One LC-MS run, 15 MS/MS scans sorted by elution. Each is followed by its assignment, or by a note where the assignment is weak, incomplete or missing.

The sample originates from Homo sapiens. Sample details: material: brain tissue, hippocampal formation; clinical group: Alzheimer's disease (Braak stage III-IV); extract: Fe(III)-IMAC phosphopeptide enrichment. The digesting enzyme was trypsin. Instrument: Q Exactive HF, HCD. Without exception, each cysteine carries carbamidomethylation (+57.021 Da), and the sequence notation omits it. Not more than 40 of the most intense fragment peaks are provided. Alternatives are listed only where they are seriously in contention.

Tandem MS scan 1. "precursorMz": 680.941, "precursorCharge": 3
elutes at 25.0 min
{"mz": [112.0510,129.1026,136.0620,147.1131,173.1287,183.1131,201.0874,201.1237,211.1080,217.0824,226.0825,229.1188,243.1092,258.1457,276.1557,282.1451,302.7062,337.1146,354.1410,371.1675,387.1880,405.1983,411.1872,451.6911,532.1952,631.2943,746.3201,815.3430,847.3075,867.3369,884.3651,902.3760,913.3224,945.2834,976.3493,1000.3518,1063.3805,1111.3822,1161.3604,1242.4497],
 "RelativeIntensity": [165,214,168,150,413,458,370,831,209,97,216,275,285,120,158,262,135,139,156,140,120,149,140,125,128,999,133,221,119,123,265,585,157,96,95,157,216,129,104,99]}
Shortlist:
  EVAENQQNQSS[Phospho]DPEEEK, near certain, 99%
Ion assignments: 129.1026 y1-H2O, 147.1131 y1, 201.0874 internal AE, 201.1237 a2, 211.1080 b2-H2O, 229.1188 b2, 243.1092 internal NQ, 258.1457 y2-H2O, 276.1557 y2, 282.1451 b3-H2O, 371.1675 internal NQQ, 387.1880 y3-H2O, 405.1983 y3, 411.1872 b4-H2O, 451.6911 y8-H3PO4^2+, 631.2943 y5, 746.3201 y6, 815.3430 y7-H3PO4, 902.3760 y8-H3PO4, 913.3224 y7, 1000.3518 y8, 1111.3822 y9-NH3, 1242.4497 y10

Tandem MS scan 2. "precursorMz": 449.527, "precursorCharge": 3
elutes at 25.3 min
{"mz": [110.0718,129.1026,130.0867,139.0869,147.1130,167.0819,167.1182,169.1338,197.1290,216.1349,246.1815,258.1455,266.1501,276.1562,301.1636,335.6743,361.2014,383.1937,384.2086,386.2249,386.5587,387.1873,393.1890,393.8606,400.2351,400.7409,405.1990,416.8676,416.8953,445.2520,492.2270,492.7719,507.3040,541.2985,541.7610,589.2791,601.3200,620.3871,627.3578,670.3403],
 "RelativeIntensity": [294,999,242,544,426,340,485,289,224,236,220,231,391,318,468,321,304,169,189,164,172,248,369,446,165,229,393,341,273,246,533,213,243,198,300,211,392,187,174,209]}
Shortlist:
  S[Phospho]PVSKS[Phospho]PVEEK, near certain, 98%
Ion assignments: 129.1026 y1-H2O, 130.0867 y1-NH3, 147.1130 y1, 167.0819 b2-H3PO4, 169.1338 internal PV-CO, 197.1290 internal PV, 216.1349 internal SK, 258.1455 y2-H2O, 266.1501 b3-H3PO4, 276.1562 y2, 301.1636 y5^2+, 335.6743 y6-H3PO4^2+, 387.1873 y3-H2O, 393.8606 y10^3+, 405.1990 y3, 416.8676 prec-H3PO4^3+, 492.2270 y8^2+, 492.7719 y9-H3PO4^2+, 541.2985 y10-H3PO4^2+, 541.7610 y9^2+, 601.3200 y5, 670.3403 y6-H3PO4

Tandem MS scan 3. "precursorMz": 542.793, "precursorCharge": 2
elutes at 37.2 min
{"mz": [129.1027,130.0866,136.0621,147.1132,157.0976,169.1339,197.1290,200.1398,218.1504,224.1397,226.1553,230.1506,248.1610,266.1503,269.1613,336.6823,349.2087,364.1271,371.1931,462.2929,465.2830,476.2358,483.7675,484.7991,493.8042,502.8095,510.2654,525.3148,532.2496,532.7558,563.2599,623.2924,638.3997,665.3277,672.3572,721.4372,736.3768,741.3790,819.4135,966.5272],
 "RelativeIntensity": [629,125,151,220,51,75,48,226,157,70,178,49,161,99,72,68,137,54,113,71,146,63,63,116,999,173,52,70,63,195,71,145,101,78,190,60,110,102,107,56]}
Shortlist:
  RS[Phospho]SLVITTK, toss-up, 50%
  RSS[Phospho]LVITTK, toss-up, 50%
The peaks do not settle the modification site.
Ion assignments (top candidate): 129.1027 y1-H2O, 130.0866 y1-NH3, 147.1132 y1, 230.1506 y2-H2O, 248.1610 y2, 349.2087 y3, 462.2929 y4, 493.8042 prec-H3PO4^2+, 525.3148 b5-H3PO4, 623.2924 b5, 638.3997 b6-H3PO4, 736.3768 b6, 819.4135 b7-H2O

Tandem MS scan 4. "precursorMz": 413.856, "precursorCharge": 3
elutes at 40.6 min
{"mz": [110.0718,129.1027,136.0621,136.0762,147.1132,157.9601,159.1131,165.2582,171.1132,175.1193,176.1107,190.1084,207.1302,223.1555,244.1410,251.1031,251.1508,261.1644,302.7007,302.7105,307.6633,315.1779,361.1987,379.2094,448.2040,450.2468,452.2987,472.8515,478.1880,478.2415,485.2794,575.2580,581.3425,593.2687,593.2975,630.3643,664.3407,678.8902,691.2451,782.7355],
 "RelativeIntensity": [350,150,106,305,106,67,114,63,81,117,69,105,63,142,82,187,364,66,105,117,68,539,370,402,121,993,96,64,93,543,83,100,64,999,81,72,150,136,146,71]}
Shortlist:
  HLQAVDYAS[Phospho]R, near certain, 99%
Ion assignments: 110.0718 imm. H, 136.0762 imm. Y, 171.1132 internal AV, 175.1193 y1, 190.1084 b3^2+, 223.1555 a2, 244.1410 y2-H3PO4, 251.1508 b2, 315.1779 y3-H3PO4, 361.1987 b3-H2O, 379.2094 b3, 450.2468 b4, 478.2415 y4-H3PO4, 593.2687 y5-H3PO4, 664.3407 b6, 691.2451 y5

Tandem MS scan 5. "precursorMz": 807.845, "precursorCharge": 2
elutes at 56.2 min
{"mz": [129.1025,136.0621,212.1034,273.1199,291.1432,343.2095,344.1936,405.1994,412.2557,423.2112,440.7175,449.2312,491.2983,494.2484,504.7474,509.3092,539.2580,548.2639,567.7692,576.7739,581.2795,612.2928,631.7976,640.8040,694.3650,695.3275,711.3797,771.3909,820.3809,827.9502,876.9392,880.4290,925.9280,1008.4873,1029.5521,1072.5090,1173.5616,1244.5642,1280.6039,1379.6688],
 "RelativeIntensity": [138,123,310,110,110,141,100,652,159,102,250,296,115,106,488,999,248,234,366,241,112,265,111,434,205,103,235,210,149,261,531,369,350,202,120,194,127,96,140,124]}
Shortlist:
  AGSFT[Phospho]GTSDPEAAPAR, long shot, 30%
  AGSFTGTS[Phospho]DPEAAPAR, long shot, 10%
  AGSFTGT[Phospho]SDPEAAPAR, long shot, 10%
  AGS[Phospho]FTGTSDPEAAPAR, long shot, 10%
  none of these, toss-up, 40%
The peaks do not settle the modification site.
Ion assignments (top candidate): 343.2095 y3, 405.1994 y8-NH3^2+, 694.3650 y7-NH3, 711.3797 y7

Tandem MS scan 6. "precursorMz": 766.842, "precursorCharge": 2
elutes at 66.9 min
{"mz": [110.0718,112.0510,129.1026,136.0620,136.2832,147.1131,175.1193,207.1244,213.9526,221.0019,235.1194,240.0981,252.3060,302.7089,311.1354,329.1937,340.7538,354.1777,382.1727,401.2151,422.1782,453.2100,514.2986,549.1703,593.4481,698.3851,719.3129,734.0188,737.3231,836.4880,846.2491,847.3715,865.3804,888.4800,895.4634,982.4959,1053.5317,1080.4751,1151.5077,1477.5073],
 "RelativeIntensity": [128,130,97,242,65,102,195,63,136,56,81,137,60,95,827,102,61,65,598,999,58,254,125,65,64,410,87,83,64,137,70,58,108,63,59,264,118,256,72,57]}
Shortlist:
  [Gln->pyro-Glu]-QQAAASQS[Phospho]PSLPER, near certain, 99%
Ion assignments: 175.1193 y1, 240.0981 b2, 311.1354 b3, 354.1777 a4, 382.1727 b4, 401.2151 y3, 453.2100 b5, 514.2986 y4, 698.3851 y6, 737.3231 b8-H3PO4, 847.3715 y7-H2O, 865.3804 y7, 895.4634 y8-H3PO4, 982.4959 y9-H3PO4, 1053.5317 y10-H3PO4, 1080.4751 y9, 1151.5077 y10

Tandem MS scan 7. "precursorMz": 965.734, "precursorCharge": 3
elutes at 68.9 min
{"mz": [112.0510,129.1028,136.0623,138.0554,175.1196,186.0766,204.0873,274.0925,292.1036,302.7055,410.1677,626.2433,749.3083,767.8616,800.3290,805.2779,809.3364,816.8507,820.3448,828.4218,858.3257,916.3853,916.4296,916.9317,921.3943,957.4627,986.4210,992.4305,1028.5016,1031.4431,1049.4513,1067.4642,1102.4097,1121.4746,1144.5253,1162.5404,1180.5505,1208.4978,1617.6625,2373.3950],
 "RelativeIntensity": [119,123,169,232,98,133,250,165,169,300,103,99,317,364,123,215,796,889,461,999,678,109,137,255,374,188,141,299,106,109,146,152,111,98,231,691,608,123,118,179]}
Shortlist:
  EPASSIHDETLPGGS[Phospho]ESEATASDEENR, likely, 80%
  EPASSIHDETLPGGSES[Phospho]EATASDEENR, long shot, 5%
The peaks do not settle the modification site.
Ion assignments (top candidate): 175.1196 y1, 749.3083 y6, 809.3364 y16-H3PO4^2+, 820.3448 y7, 858.3257 y16^2+, 921.3943 y8, 992.4305 y9, 1049.4513 b10-H2O, 1067.4642 b10, 1121.4746 y10, 1162.5404 b11-H2O, 1180.5505 b11, 1208.4978 y11, 1617.6625 y16-H3PO4

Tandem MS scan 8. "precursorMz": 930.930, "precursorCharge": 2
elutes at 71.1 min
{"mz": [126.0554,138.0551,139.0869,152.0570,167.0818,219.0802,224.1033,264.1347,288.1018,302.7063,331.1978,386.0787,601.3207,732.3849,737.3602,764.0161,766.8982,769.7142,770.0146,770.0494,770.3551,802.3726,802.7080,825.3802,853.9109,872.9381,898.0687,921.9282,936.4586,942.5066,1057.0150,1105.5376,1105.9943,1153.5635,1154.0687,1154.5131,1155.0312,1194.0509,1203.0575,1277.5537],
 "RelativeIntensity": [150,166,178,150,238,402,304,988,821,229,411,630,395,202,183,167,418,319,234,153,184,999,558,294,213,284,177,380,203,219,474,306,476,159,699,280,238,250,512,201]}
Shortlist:
  ETS[Phospho]PISSHPVTWQPSK, likely, 80%
  none of these, long shot, 20%
Ion assignments: 331.1978 y3, 732.3849 y13^2+, 766.8982 y14-H3PO4^2+, 921.9282 prec-H2O^2+, 942.5066 y8

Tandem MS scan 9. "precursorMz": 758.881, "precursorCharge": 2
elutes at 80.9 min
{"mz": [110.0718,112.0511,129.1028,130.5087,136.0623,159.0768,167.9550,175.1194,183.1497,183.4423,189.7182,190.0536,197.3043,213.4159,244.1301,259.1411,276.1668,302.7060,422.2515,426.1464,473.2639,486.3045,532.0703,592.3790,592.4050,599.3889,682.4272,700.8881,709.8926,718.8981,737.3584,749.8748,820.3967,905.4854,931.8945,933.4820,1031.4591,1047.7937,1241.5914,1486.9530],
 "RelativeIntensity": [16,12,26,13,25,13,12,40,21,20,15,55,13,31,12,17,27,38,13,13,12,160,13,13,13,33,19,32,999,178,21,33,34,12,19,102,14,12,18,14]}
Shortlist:
  [Gln->pyro-Glu]-QVSGPERT[Phospho]IPITR, very likely, 90%
Ion assignments: 175.1194 y1, 244.1301 internal VSG, 259.1411 y2-NH3, 276.1668 y2, 486.3045 y4, 599.3889 y5, 682.4272 y6-H3PO4, 709.8926 prec-H3PO4^2+, 737.3584 b7, 749.8748 prec-H2O^2+, 820.3967 b8-H3PO4, 933.4820 b9-H3PO4, 1031.4591 b9, 1241.5914 b11

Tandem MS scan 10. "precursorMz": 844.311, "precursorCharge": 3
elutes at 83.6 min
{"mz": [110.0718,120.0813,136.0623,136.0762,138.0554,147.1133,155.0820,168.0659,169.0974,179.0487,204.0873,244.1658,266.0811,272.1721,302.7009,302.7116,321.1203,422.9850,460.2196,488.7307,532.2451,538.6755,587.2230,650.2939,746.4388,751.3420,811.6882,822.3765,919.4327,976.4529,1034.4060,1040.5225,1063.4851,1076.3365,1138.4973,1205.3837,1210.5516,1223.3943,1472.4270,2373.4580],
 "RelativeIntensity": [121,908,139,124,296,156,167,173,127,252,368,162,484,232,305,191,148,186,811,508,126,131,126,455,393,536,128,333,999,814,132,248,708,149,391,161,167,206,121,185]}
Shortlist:
  EACS[Phospho]PVS[Phospho]EGDEFSGPATNTCGAK, very likely, 90%
Ion assignments: 120.0813 imm. F, 147.1133 y1, 155.0820 internal GP, 169.0974 internal PA, 460.2196 y9^2+, 488.7307 y10^2+, 532.2451 y11^2+, 650.2939 y6, 751.3420 y7, 822.3765 y8, 919.4327 y9, 976.4529 y10, 1063.4851 y11, 1210.5516 y12, 1223.3943 b11-H3PO4

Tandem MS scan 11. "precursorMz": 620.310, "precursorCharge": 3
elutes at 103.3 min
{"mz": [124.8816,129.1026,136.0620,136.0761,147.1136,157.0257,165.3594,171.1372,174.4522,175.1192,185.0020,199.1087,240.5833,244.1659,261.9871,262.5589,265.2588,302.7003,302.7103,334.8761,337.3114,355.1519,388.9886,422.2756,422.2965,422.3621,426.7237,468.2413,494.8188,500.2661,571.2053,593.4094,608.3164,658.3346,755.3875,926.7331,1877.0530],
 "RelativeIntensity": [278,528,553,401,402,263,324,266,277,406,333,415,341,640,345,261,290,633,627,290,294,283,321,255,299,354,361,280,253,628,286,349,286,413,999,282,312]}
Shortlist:
  TPNIVTTVT[Phospho]PPGTPPMR, very likely, 85%
  none of these, long shot, 15%
Ion assignments: 175.1192 y1, 199.1087 b2, 426.7237 y8^2+, 468.2413 y9-H3PO4^2+, 500.2661 y4, 658.3346 y6, 755.3875 y7

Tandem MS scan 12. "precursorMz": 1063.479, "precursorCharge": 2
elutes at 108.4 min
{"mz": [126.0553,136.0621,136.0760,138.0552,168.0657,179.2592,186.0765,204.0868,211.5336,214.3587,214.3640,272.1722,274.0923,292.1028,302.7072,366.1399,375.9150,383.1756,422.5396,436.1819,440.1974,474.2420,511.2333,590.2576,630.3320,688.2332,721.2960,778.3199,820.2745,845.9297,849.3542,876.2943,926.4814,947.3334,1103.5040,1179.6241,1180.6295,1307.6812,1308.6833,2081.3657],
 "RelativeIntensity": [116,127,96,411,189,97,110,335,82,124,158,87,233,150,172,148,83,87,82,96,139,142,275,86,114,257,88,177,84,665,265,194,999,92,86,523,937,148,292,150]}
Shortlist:
  [Gln->pyro-Glu]-QSGT[Phospho]PPGMGAPGVPGAAGVGGAGGR, very likely, 85%
  [Gln->pyro-Glu]-QS[Phospho]GTPPGMGAPGVPGAAGVGGAGGR, long shot, 5%
The peaks do not settle the modification site.
Ion assignments (top candidate): 383.1756 internal PPGM, 436.1819 b5-H3PO4, 440.1974 internal PPGMG, 474.2420 y6, 511.2333 internal PPGMGA, 590.2576 b7-H3PO4, 630.3320 y8, 688.2332 b7, 721.2960 b8-H3PO4, 778.3199 b9-H3PO4, 849.3542 b10-H3PO4, 876.2943 b9, 926.4814 y12, 947.3334 b10, 1179.6241 y15, 1307.6812 y17

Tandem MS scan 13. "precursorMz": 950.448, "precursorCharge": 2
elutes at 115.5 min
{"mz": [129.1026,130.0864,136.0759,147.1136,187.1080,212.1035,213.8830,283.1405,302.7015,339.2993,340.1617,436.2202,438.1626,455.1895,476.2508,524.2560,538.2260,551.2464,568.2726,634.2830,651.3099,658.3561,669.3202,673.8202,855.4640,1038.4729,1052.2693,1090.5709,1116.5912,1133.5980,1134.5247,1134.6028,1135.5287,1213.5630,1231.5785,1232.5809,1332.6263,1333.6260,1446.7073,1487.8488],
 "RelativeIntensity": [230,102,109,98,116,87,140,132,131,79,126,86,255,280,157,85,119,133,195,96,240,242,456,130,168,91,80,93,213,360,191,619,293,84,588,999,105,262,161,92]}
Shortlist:
  DGPNALTPPPTT[Phospho]PEWVK, likely, 70%
  DGPNALTPPPT[Phospho]TPEWVK, long shot, 20%
The peaks do not settle the modification site.
Ion assignments (top candidate): 129.1026 y1-H2O, 130.0864 y1-NH3, 147.1136 y1, 212.1035 internal PN, 283.1405 internal PNA, 340.1617 internal GPNA, 438.1626 b5-NH3, 455.1895 b5, 551.2464 b6-NH3, 568.2726 b6, 651.3099 b7-H2O, 658.3561 y5, 669.3202 b7, 1133.5980 y10-H3PO4, 1134.5247 y9, 1213.5630 y10-H2O, 1231.5785 y10, 1332.6263 y11

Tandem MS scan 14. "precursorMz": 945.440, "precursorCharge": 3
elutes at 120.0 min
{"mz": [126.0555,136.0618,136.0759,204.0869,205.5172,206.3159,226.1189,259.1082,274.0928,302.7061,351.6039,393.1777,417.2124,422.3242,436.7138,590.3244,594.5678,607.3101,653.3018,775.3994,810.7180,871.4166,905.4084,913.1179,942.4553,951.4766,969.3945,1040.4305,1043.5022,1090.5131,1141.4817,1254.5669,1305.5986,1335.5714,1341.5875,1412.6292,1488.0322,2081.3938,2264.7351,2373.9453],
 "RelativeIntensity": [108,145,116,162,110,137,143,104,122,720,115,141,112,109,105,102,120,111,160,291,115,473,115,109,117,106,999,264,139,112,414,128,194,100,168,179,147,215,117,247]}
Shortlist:
  LSSFATSVAEDQSVASLTAPQTEET[Phospho]GK, likely, 65%
  LSSFATSVAEDQSVASLTAPQT[Phospho]EETGK, long shot, 25%
The peaks do not settle the modification site.
Ion assignments (top candidate): 226.1189 internal PQ, 393.1777 internal SSFA, 417.2124 b4-H2O, 607.3101 b6, 775.3994 b8-H2O, 871.4166 y8-H3PO4, 942.4553 y9-H3PO4, 969.3945 y8, 1040.4305 y9, 1043.5022 y10-H3PO4, 1090.5131 b11-H2O, 1141.4817 y10, 1254.5669 y11, 1305.5986 b13-H2O, 1341.5875 y12, 1412.6292 y13

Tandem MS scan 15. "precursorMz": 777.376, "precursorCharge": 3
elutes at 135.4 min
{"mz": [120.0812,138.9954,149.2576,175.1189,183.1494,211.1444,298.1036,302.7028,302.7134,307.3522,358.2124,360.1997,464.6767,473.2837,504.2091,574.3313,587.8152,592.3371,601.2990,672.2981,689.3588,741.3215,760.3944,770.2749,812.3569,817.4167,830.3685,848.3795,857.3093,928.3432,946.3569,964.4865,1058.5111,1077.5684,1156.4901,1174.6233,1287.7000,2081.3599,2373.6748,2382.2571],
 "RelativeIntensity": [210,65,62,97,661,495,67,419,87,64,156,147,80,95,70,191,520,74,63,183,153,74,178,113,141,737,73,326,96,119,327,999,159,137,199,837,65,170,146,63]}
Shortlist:
  EPES[Phospho]PPASAPIPLFGADTIGQR, near certain, 98%
Ion assignments: 120.0812 imm. F, 175.1189 y1, 183.1494 internal PI-CO, 211.1444 internal PI, 358.2124 internal PLF, 360.1997 y3, 473.2837 y4, 574.3313 y5, 587.8152 y11^2+, 601.2990 internal PLFGAD, 689.3588 y6, 760.3944 y7, 770.2749 b7-H2O, 817.4167 y8, 848.3795 b9-H3PO4, 857.3093 b8-H2O, 928.3432 b9-H2O, 946.3569 b9, 964.4865 y9, 1058.5111 b11-H3PO4, 1077.5684 y10, 1156.4901 b11, 1174.6233 y11, 1287.7000 y12